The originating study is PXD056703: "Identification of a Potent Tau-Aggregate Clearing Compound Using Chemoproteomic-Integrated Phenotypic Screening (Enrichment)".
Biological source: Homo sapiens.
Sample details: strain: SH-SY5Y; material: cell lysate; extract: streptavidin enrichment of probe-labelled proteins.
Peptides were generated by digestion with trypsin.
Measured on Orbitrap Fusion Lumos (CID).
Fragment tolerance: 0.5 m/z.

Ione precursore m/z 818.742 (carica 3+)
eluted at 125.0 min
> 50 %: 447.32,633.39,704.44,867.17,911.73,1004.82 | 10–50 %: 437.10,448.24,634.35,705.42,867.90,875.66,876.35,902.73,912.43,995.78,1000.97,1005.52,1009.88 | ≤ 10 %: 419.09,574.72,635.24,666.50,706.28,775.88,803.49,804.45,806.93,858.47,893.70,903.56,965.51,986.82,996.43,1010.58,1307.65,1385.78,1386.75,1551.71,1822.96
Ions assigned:
mz,ion
574.72,y7²⁺
867.90,y10²⁺
911.73,y11²⁺
633.39,b6
1307.65,b10
775.88,b12²⁺
Proposed peptide: MGC(+57.02)LGNSK(+229.16)TEDQRNEEK(+229.16) (low)